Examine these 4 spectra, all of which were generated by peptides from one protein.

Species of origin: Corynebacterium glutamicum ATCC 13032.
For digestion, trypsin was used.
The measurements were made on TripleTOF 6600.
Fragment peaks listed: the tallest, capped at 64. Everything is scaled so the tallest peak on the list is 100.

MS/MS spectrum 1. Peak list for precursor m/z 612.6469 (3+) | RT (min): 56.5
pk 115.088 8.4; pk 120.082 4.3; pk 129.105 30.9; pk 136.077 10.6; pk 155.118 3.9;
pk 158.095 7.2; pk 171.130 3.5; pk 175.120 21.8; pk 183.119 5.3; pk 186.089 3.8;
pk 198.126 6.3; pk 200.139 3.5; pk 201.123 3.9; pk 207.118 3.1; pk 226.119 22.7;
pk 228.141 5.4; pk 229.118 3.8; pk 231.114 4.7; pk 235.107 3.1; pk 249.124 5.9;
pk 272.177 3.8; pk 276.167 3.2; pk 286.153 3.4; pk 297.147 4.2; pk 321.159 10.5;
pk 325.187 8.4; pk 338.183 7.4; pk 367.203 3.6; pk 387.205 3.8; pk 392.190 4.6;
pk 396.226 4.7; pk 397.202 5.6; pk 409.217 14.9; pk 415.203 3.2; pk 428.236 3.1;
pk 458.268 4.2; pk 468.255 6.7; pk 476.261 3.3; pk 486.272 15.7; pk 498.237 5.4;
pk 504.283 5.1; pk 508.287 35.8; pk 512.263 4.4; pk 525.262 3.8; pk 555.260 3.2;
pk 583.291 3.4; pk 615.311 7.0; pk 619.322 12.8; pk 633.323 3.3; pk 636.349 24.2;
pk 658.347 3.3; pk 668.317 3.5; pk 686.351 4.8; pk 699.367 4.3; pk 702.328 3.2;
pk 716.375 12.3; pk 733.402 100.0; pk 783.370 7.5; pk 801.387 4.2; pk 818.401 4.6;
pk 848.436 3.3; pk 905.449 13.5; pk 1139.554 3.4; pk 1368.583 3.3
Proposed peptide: EFKVEANIGDPQVAYR
Reliability: 0.99
Ions assigned: 120.082 imm(F); 136.077 imm(Y); 158.095 y1-NH3; 175.120 y1; 186.089 AN internal; 201.123 VE-CO internal; 226.119 PQ internal; 229.118 VE internal; 235.107 AY internal; 249.124 a2; 321.159 y2-NH3; 325.187 PQV internal; 338.183 y2; 367.203 y6(2+); 387.205 b3-H2O; 392.190 y3-NH3; 396.226 PQVA internal; 409.217 y3; 486.272 b4-H2O; 504.283 b4; 508.287 y4; 615.311 b5-H2O; 619.322 y5-NH3; 633.323 b5; 636.349 y5; 686.351 b6-H2O; 716.375 y13(2+); 733.402 y6; 801.387 b7-NH3; 818.401 b7; 848.436 y7; 905.449 y8

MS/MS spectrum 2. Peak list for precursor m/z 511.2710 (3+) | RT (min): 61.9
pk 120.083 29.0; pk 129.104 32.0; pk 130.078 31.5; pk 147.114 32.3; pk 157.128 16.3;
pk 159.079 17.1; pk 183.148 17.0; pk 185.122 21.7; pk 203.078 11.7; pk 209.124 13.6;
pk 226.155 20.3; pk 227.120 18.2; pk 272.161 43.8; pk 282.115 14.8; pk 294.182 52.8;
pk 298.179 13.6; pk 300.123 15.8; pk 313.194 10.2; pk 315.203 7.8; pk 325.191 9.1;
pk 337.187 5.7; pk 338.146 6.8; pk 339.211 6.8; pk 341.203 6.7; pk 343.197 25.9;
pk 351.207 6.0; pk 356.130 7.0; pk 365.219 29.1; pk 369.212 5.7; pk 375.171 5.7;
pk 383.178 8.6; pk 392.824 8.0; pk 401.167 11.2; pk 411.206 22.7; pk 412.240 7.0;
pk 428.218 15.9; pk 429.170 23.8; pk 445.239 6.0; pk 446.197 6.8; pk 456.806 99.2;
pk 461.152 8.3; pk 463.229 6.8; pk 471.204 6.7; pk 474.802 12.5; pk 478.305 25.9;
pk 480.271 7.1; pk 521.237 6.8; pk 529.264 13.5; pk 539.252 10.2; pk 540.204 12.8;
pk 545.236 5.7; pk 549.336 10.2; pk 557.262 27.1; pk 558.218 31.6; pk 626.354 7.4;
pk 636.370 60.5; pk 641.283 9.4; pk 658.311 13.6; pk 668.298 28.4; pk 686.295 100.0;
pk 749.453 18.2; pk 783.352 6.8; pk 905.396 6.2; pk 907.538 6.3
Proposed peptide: KPSDEEPLSALAFK
Reliability: 0.99
Ions assigned: 120.083 imm(F); 129.104 y1-H2O; 147.114 y1; 226.155 b2; 272.161 LSA internal; 294.182 y2; 343.197 SALA internal; 365.219 y3; 369.212 PLSA internal; 383.178 b7-H2O(2+); 428.218 b4; 461.152 SDEE internal; 478.305 y4; 529.264 a5; 539.252 b5-H2O; 549.336 y5; 557.262 b5; 636.370 y6; 668.298 b6-H2O; 686.295 b6; 749.453 y7; 783.352 b7

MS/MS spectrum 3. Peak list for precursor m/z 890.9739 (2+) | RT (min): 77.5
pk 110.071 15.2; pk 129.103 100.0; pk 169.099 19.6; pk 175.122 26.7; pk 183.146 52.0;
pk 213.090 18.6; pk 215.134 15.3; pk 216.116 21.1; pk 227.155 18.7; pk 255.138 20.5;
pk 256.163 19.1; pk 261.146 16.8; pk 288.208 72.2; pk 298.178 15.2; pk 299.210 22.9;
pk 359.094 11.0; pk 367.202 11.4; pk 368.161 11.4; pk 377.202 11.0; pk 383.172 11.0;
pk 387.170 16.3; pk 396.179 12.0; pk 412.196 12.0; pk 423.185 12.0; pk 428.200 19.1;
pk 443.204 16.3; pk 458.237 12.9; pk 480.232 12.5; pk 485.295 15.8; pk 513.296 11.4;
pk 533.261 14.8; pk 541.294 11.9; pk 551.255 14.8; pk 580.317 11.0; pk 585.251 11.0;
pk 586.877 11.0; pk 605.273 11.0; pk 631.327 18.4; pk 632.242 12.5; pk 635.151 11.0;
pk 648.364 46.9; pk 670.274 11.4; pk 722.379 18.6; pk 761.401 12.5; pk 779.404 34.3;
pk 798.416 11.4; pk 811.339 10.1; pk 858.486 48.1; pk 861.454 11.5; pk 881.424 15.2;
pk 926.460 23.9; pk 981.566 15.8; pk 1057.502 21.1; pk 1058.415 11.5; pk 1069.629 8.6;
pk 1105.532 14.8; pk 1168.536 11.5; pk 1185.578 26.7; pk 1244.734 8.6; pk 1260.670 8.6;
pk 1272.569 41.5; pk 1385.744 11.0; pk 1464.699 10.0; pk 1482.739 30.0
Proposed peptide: AKVPLSQMFGYVGDLR
Reliability: 0.98
Ions assigned: 175.122 y1; 288.208 y2; 298.178 PLS internal; 299.210 b3; 368.161 FGY internal; 722.379 y6; 761.401 y7-H2O; 779.404 y7; 926.460 y8; 1057.502 y9; 1168.536 y10-NH3; 1185.578 y10; 1482.739 y13

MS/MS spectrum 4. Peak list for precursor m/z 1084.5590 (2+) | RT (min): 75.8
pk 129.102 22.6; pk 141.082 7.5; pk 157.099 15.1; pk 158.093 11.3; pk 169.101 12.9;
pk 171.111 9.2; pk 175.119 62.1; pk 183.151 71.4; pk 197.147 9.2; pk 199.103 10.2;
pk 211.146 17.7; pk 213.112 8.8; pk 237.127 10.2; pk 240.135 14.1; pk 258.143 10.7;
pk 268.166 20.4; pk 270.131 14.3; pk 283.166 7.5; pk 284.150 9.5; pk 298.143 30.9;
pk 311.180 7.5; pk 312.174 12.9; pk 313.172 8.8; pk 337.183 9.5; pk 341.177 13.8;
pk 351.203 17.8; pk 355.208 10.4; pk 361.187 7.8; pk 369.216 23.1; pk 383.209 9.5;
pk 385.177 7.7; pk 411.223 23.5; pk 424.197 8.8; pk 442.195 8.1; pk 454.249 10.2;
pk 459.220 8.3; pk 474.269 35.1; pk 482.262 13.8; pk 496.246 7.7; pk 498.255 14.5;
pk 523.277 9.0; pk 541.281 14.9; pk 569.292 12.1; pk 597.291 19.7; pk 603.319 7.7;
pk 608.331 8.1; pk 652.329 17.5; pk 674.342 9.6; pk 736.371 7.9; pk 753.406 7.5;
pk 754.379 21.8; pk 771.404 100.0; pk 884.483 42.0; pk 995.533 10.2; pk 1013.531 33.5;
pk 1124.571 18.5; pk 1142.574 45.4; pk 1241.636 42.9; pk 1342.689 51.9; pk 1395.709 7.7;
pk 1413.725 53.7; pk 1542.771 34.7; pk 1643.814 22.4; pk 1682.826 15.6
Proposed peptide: GVTPIGTEATVEEIPAELADR
Reliability: 0.99
Ions assigned: 129.102 a2; 157.099 b2; 158.093 y1-NH3; 175.119 y1; 183.151 PI-CO internal; 211.146 PI internal; 240.135 b3-H2O; 258.143 b3; 268.166 PIG internal; 298.143 PAE internal; 337.183 b4-H2O; 361.187 y3; 369.216 TPIG internal; 411.223 EIPA internal; 474.269 y4; 482.262 PAELA internal; 498.255 PIGTE internal; 569.292 PIGTEA internal; 597.291 PAELAD internal; 603.319 y5; 674.342 y6; 754.379 y7-NH3; 771.404 y7; 884.483 y8; 995.533 y9-H2O; 1013.531 y9; 1124.571 y10-H2O; 1142.574 y10; 1241.636 y11; 1342.689 y12; 1395.709 y13-H2O; 1413.725 y13; 1542.771 y14; 1643.814 y15; 1682.826 y16-H2O

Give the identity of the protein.
Elongation factor G (fusA, Q8NT19).

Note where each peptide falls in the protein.
GVTPIGTEATVEEIPAELADR (186-206), KPSDEEPLSALAFK (302-315), EFKVEANIGDPQVAYR (468-483), AKVPLSQMFGYVGDLR (654-669).

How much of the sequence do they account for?
The peptides cover 67 of the 705 residues, i.e. 10%.